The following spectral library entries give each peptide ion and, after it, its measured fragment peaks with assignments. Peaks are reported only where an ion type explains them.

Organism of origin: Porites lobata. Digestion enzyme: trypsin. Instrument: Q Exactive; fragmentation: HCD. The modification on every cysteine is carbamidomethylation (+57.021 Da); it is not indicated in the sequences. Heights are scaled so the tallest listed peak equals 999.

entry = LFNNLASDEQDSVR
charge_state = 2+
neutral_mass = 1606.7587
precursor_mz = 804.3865
mass	RelativeIntensity	assignment
120.081	203	Imm-F
175.119	142	y1
185.128	20	int LA
200.139	27	int NL-CO
201.098	30	int NN-CO
228.134	51	int NL
229.093	201	int NN
233.165	299	a2
244.092	29	int QD
261.160	173	b2
262.118	94	int FN
274.187	37	y2
299.171	20	int NLA
342.177	144	int NNL
361.219	161	y3
375.204	73	b3
376.162	67	int FNN
413.215	37	int NNLA
461.250	45	a4
472.218	105	b4-NH3
476.247	67	y4
489.245	108	b4
585.302	71	b5-NH3
602.329	122	b5
604.303	81	y5
656.338	49	b6-NH3
665.797	11	y12-NH3 2+
673.368	19	b6
715.336	21	y6-H2O
733.347	174	y6
795.869	43	parent-NH3 2+
848.374	143	y7
917.395	20	y8-H2O
935.406	618	y8
988.431	64	y9-H2O
1006.443	999	y9
1119.526	178	y10
1216.552	19	y11-NH3
1233.570	108	y11
1330.585	43	y12-NH3
1347.617	103	y12
//
Match probability: 99%